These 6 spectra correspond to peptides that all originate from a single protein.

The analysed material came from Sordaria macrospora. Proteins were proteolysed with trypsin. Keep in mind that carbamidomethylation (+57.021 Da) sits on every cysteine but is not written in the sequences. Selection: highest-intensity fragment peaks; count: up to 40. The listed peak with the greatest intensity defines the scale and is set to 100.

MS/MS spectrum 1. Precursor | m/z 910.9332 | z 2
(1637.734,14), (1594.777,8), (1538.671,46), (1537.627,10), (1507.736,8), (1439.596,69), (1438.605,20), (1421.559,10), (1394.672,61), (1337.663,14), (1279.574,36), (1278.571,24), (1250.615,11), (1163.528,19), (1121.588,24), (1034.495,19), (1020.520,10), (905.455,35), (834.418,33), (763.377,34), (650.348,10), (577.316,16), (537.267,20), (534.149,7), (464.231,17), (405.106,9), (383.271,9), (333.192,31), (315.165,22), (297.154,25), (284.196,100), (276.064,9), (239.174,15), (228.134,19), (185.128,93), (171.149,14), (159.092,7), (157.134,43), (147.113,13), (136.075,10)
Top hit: AIVVCDEEAAGELMWK, 99%
Assigned peaks: y(1) at 147.113, y(2) at 333.192, y(3) at 464.231, y(4) at 577.316, y(6) at 763.377, y(7) at 834.418, y(8) at 905.455, y(9) at 1034.495, y(10) at 1163.528, y(11) at 1278.571, y(12) at 1438.605, b(2) at 185.128, b(3) at 284.196, y(12)-NH3 at 1421.559, a(2) at 157.134, int. CD at 276.064, int. CDE at 405.106, int. CDEE at 534.149, imm(W) at 159.092, y(11) isotope at 1279.574
Another precursor seems to contribute: INSIGSETLEQIGGEFK (2+), giving b(2) at 228.134, b(3) at 315.165, y(5) at 537.267, y(6) at 650.348, y(10) at 1121.588, y(12) at 1337.663, y(13) at 1394.672

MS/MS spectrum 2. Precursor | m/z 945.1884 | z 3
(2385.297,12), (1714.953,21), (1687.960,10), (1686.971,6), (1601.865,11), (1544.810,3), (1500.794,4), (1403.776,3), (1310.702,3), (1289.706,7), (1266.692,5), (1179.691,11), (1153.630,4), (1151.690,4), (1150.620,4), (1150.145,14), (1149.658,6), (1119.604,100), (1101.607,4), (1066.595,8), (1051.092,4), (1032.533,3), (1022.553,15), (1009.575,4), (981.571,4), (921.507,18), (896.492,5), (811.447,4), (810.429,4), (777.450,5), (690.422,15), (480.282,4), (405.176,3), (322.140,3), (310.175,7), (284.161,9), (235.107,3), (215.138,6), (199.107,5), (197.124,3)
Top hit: ITSFSPTPTRPFVLGLPTGSSPLGIYK, 99%
Assigned peaks: y(2) at 310.175, y(4) at 480.282, y(6) at 690.422, y(7) at 777.450, y(9) at 921.507, y(10) at 1022.553, y(11) at 1119.604, y(13) at 1289.706, y(22)(2+) at 1149.658, y(23) at 2385.297, y(24)(2+) at 1266.692, b(2) at 215.138, b(15) at 1601.865, b(16) at 1714.953, y(11)-H2O at 1101.607, b(3)-H2O at 284.161, int. PT at 199.107, int. SF at 235.107, int. SFS at 322.140

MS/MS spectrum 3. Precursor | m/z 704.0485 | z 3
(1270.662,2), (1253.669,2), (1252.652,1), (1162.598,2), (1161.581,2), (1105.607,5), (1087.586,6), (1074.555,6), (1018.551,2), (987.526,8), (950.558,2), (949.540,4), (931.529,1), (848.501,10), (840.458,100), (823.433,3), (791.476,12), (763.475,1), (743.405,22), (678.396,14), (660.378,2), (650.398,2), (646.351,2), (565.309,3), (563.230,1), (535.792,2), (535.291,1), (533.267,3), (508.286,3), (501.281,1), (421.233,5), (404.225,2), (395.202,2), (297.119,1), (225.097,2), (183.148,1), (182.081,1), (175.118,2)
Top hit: SHGLLGLLGTSSFPPIESAAR, 99%
Assigned peaks: y(1) at 175.118, y(4) at 404.225, y(5) at 533.267, y(6) at 646.351, y(7) at 743.405, y(8) at 840.458, y(9) at 987.526, y(10) at 1074.555, y(11) at 1161.581, b(2) at 225.097, b(4) at 395.202, b(5) at 508.286, b(6) at 565.309, b(7) at 678.396, b(8) at 791.476, b(9) at 848.501, b(10) at 949.540, b(13) at 1270.662, y(8)-NH3 at 823.433, b(7)-H2O at 660.378, b(10)-H2O at 931.529, b(12)-H2O at 1105.607, b(13)-H2O at 1252.652, a(7) at 650.398

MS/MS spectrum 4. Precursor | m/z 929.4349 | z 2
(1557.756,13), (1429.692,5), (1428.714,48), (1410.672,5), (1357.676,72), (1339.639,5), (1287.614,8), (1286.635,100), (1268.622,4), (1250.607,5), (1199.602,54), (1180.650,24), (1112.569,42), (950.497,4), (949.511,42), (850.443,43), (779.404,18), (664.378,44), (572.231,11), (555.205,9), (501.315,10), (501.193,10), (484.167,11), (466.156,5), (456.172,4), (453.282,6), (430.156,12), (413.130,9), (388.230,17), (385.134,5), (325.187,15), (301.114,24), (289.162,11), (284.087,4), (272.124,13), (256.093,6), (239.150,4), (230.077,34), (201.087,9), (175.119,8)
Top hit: DNAEAASSYVADYIVNR, 99%
Assigned peaks: y(1) at 175.119, y(2) at 289.162, y(3) at 388.230, y(4) at 501.315, y(5) at 664.378, y(6) at 779.404, y(7) at 850.443, y(8) at 949.511, y(9) at 1112.569, y(10) at 1199.602, y(11) at 1286.635, y(12) at 1357.676, y(13) at 1428.714, y(14) at 1557.756, b(2) at 230.077, b(3) at 301.114, b(4) at 430.156, b(5) at 501.193, b(6) at 572.231, y(11)-H2O at 1268.622, b(3)-NH3 at 284.087, b(4)-NH3 at 413.130, b(5)-NH3 at 484.167, b(6)-NH3 at 555.205, int. AE at 201.087, int. AEA at 272.124

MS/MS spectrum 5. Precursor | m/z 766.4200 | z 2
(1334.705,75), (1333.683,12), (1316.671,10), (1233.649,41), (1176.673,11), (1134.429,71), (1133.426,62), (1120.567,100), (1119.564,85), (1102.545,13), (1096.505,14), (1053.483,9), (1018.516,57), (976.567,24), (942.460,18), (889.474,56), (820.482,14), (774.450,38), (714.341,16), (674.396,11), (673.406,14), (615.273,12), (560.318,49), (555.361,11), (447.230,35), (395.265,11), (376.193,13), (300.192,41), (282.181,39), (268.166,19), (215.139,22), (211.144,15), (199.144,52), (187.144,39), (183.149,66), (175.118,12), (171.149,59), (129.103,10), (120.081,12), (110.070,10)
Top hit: VVTLTEDTILANSR, 99%
Assigned peaks: y(1) at 175.118, y(3) at 376.193, y(4) at 447.230, y(5) at 560.318, y(6) at 673.406, y(7) at 774.450, y(8) at 889.474, y(9) at 1018.516, y(10) at 1119.564, y(12) at 1333.683, b(2) at 199.144, b(3) at 300.192, y(10)-NH3 at 1102.545, y(12)-NH3 at 1316.671, b(3)-H2O at 282.181, b(4)-H2O at 395.265, a(2) at 171.149, int. TL-CO at 187.144, int. TL at 215.139, y(10) isotope at 1120.567

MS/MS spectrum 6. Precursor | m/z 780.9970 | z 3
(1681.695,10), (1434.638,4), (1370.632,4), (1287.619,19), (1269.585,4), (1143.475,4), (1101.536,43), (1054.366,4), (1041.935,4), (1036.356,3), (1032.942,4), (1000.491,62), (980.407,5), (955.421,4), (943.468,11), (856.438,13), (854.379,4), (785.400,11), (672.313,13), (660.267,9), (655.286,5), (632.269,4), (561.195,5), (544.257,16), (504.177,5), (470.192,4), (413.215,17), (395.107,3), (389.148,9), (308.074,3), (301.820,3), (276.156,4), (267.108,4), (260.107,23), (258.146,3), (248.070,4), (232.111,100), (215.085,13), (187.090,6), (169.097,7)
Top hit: CVEDGVSCM(ox)WTGSALQMHEK, 99%
Assigned peaks: y(2) at 276.156, y(3) at 413.215, y(4) at 544.257, y(5) at 672.313, y(6) at 785.400, y(7) at 856.438, y(8) at 943.468, y(9) at 1000.491, y(10) at 1101.536, y(11) at 1287.619, b(2) at 260.107, b(3) at 389.148, b(4) at 504.177, b(5) at 561.195, b(6) at 660.267, b(9) at 1054.366, y(2)-H2O at 258.146, y(5)-NH3 at 655.286, b(9)-H2O at 1036.356, a(2) at 232.111, a(6) at 632.269, int. SC at 248.070, int. HE at 267.108, int. CM(ox) at 308.074, int. SCM(ox) at 395.107

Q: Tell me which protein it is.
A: glucosamine-6-phosphate deaminase (SMACR_03835, A0A8S8ZHP8).

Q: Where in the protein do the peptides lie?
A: DNAEAASSYVADYIVNR (7-23), ITSFSPTPTRPFVLGLPTGSSPLGIYK (24-50), VVTLTEDTILANSR (154-167), CVEDGVSCMWTGSALQMHEK (210-229), AIVVCDEEAAGELMWK (230-245), SHGLLGLLGTSSFPPIESAAR (344-364).

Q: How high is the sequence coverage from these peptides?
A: The peptides cover 115 of the 429 residues, i.e. 27%.